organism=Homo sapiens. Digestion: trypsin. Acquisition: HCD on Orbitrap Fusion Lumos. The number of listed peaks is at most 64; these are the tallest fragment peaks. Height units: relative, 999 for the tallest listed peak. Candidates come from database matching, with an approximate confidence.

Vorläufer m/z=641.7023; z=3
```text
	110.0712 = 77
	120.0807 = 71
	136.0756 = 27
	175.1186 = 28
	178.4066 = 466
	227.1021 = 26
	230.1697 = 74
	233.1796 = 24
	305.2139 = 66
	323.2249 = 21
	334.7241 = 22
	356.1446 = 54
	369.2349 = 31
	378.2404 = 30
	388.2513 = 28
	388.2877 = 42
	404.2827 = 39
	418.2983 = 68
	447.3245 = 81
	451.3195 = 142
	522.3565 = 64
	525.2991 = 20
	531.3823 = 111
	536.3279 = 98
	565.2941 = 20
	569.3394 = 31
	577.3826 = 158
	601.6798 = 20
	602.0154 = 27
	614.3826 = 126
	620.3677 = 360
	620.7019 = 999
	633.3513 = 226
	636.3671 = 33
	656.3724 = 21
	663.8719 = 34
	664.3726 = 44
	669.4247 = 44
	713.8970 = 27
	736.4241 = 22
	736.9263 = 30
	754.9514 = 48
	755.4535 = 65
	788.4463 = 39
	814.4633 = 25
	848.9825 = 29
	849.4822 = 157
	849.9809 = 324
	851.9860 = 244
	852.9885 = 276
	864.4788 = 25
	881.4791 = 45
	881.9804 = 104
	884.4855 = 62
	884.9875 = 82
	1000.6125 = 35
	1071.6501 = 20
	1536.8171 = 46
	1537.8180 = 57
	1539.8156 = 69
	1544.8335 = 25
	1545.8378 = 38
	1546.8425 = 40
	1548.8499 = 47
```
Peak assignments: no ion series assigned
Proposed sequence: unidentified
Measured neutral mass: 1922.085 Da